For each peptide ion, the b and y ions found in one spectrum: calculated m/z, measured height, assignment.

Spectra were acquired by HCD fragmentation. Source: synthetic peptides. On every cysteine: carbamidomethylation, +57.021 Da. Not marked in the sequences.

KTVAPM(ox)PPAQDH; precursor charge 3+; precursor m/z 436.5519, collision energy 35
pic 156.077 / 56 = y1, pic 230.150 / 2 = b2
pic 249.158 / 9 = b5^2, pic 271.104 / 9 = y2
pic 284.130 / 5 = y5^2, pic 322.675 / 2 = b6^2
pic 329.218 / 3 = b3, pic 332.656 / 14 = y6^2
pic 399.162 / 4 = y3, pic 400.255 / 100 = b4
pic 454.700 / 2 = y8^2, pic 470.199 / 9 = y4
pic 497.308 / 19 = b5, pic 567.252 / 30 = y5
pic 644.344 / 7 = b6, pic 664.305 / 51 = y6

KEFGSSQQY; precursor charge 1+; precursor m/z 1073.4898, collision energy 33
pic 182.081 / 15 = y1, pic 258.145 / 22 = b2
pic 310.140 / 44 = y2, pic 405.213 / 38 = b3
pic 438.198 / 16 = y3, pic 462.235 / 31 = b4
pic 525.230 / 12 = y4, pic 549.267 / 67 = b5
pic 636.299 / 56 = b6, pic 669.284 / 13 = y6
pic 764.357 / 100 = b7, pic 816.352 / 42 = y7
pic 892.416 / 83 = b8, pic 945.395 / 7 = y8

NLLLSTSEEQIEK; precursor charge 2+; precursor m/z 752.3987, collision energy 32
pic 147.113 / 8 = y1, pic 228.134 / 79 = b2
pic 276.155 / 7 = y2, pic 341.218 / 100 = b3
pic 389.239 / 9 = y3, pic 454.302 / 6 = b4
pic 482.235 / 1 = y8^2, pic 517.298 / 11 = y4
pic 541.334 / 1 = b5, pic 642.382 / 1 = b6
pic 646.341 / 11 = y5, pic 862.415 / 18 = y7
pic 963.463 / 25 = y8, pic 987.499 / 1 = b9
pic 1050.495 / 74 = y9, pic 1163.579 / 55 = y10
pic 1276.663 / 28 = y11

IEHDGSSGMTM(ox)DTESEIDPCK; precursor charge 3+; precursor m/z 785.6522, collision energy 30
pic 147.113 / 13 = y1, pic 243.134 / 5 = b2
pic 307.143 / 10 = y2, pic 380.193 / 12 = b3
pic 404.196 / 100 = y3, pic 495.220 / 6 = b4
pic 508.211 / 6 = b10^2, pic 519.223 / 30 = y4
pic 552.241 / 4 = b5, pic 632.307 / 16 = y5
pic 689.766 / 11 = b13^2, pic 721.295 / 6 = y12^2
pic 761.350 / 12 = y6, pic 783.327 / 15 = b8
pic 848.382 / 45 = y7, pic 914.367 / 21 = b9
pic 977.424 / 25 = y8, pic 1015.415 / 16 = b10
pic 1078.472 / 10 = y9, pic 1162.450 / 7 = b11
pic 1193.499 / 18 = y10, pic 1277.477 / 5 = b12

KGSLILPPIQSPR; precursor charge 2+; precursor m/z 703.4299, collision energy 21
pic 186.124 / 2 = b2, pic 386.240 / 9 = b4
pic 499.324 / 26 = b5, pic 612.408 / 88 = b6
pic 709.461 / 3 = b7, pic 794.452 / 100 = y7
pic 907.536 / 30 = y8, pic 1020.620 / 7 = y9
pic 1047.656 / 2 = b10, pic 1220.736 / 3 = y11
pic 1277.758 / 3 = y12

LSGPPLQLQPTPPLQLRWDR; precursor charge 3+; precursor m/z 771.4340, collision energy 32
pic 175.119 / 26 = y1, pic 201.123 / 9 = b2
pic 355.198 / 3 = b4, pic 565.334 / 6 = b6
pic 590.833 / 20 = y9^2, pic 641.357 / 5 = y10^2
pic 689.883 / 99 = y11^2, pic 693.393 / 9 = b7
pic 745.410 / 36 = y5, pic 753.912 / 30 = y12^2
pic 806.477 / 4 = b8, pic 810.454 / 69 = y13^2
pic 874.484 / 36 = y14^2, pic 931.026 / 17 = y15^2
pic 979.552 / 100 = y16^2, pic 1028.078 / 7 = y17^2
pic 1056.589 / 25 = y18^2, pic 1100.105 / 24 = y19^2
pic 1378.759 / 3 = y11

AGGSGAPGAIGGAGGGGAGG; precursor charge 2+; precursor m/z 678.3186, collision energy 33
pic 129.066 / 39 = b2, pic 133.061 / 48 = y2
pic 186.087 / 33 = b3, pic 204.098 / 28 = y3
pic 261.119 / 15 = y4, pic 273.119 / 17 = b4
pic 318.141 / 19 = y5, pic 330.141 / 48 = b5
pic 375.162 / 14 = y6, pic 401.178 / 79 = b6
pic 432.184 / 34 = y7, pic 498.231 / 10 = b7
pic 503.221 / 11 = y8, pic 555.252 / 16 = b8
pic 560.242 / 19 = y9, pic 617.264 / 57 = y10
pic 626.289 / 47 = b9, pic 730.348 / 22 = y11
pic 739.373 / 30 = b10, pic 796.395 / 11 = b11
pic 801.385 / 4 = y12, pic 853.416 / 16 = b12
pic 858.406 / 3 = y13, pic 924.453 / 11 = b13
pic 955.459 / 100 = y14, pic 981.475 / 3 = b14
pic 1038.496 / 4 = b15, pic 1152.539 / 16 = b17

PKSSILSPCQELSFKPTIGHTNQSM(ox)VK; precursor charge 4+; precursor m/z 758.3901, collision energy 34
pic 147.113 / 35 = y1, pic 157.097 / 20 = b3^2
pic 226.155 / 100 = b2, pic 246.181 / 16 = y2
pic 313.187 / 27 = b3, pic 393.217 / 8 = y3
pic 400.219 / 15 = b4, pic 405.740 / 7 = b8^2
pic 480.249 / 23 = y4, pic 480.732 / 6 = y8^2
pic 509.243 / 7 = y9^2, pic 513.303 / 27 = b5
pic 565.785 / 7 = y10^2, pic 614.306 / 6 = b11^2
pic 626.387 / 33 = b6, pic 664.835 / 54 = y12^2
pic 713.419 / 53 = b7, pic 722.350 / 28 = y6
pic 728.882 / 17 = y13^2, pic 773.380 / 35 = y20^3
pic 802.391 / 17 = y21^3, pic 802.417 / 17 = y14^2
pic 823.398 / 34 = y7, pic 845.933 / 25 = y15^2
pic 902.475 / 29 = y16^2, pic 966.996 / 12 = y17^2
pic 1017.478 / 30 = y9, pic 1031.025 / 13 = y18^2
pic 1159.567 / 23 = y20^2, pic 1227.604 / 13 = b11
pic 1328.663 / 44 = y12